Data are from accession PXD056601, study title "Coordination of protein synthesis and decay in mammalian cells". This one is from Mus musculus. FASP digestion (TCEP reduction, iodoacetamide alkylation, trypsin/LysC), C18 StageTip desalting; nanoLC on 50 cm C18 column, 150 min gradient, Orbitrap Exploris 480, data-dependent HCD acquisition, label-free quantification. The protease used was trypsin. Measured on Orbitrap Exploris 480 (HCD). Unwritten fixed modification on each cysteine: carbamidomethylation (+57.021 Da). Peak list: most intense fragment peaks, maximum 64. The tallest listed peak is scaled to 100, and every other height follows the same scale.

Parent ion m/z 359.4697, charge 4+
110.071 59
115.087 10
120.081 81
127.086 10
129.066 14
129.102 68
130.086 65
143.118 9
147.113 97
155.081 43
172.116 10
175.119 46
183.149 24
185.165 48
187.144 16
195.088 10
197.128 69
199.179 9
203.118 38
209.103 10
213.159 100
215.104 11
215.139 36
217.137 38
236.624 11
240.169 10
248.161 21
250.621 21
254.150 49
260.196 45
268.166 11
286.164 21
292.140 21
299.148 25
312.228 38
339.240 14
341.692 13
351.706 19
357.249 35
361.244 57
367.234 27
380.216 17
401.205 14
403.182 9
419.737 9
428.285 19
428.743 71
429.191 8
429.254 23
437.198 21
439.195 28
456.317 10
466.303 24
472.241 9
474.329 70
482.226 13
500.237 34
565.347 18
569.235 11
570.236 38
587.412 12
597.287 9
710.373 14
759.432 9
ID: VLVPGIPGHHAPIK
How sure: near certain
Calculated mass: 1433.8507 Da
Mass error: -0.7 ppm
Bonds covered: 11 of 13
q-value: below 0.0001
Neutral mass: 1433.850 Da
Stretches of unproven order: V1-L2, P4-G5
Peak annotations: 147.113 [y1+ +K], 260.196 [y2+ +I], 357.249 [y3+ +P], 428.285 [y4+ +A], 565.347 [y5+ +H], 351.706 [y6++ +H], 759.432 [y7+ +G], 380.216 [y7++], 428.743 [y8++ +P], 286.164 [y8+++], 213.159 [b2+ +VL], 312.228 [b3+ +V], 466.303 [b5+ +PG], 129.102 [y1-H2O+], 130.086 [y1-NH3+], 339.240 [y3-H2O+], 185.165 [a2+], 254.150 [internal VPG], 268.166 [internal PGI], 292.140 [internal PGH], 367.234 [internal LVPG], 403.182 [internal GHHA], 500.237 [internal PGHHA], 597.287 [internal PGHHAP], 110.071 [H immonium]